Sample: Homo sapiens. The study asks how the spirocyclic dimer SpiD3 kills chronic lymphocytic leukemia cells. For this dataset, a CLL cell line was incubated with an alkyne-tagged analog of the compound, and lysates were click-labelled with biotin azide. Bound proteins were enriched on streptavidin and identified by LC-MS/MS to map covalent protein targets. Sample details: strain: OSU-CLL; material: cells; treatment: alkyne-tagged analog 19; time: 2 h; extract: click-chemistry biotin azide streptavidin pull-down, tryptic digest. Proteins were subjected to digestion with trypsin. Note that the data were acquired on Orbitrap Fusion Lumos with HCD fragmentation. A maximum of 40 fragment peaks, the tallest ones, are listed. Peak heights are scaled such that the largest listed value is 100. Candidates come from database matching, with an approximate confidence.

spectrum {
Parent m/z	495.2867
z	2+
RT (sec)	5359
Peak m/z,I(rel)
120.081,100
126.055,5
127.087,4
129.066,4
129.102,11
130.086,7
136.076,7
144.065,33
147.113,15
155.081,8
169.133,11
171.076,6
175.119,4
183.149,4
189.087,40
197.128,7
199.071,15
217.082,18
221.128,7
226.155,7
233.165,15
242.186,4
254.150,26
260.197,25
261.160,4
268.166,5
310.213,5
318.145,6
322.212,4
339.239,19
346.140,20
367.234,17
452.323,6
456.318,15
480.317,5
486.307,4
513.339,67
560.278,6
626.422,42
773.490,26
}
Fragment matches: imm. F at 120.081, y5 at 513.339, y6 at 626.422, a2 at 189.087, int(GPV) at 254.150, y7 at 773.490, y2 at 260.197, b3-H2O at 346.140, b2 at 217.082, int(LGPV) at 367.234, int(FL-CO) at 233.165, b2-H2O at 199.071, y4 at 456.318, y1 at 147.113, y1-H2O at 129.102, int(PV-CO) at 169.133, int(GP) at 155.081, y1-NH3 at 130.086, int(PV) at 197.128, int(LGP) at 268.166, int(PVL) at 310.213, y2-H2O at 242.186, int(FL) at 261.160, int(GP-CO) at 127.087
Leading candidate: DTFLGPVLK - firm
Backbone bonds with an ion: 6 of 8; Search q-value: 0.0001; Protein match: Nucleolar complex protein 2 homolog (NOC2L, Q9Y3T9); Order not fixed by the main ion series: D1-T2, P6-V7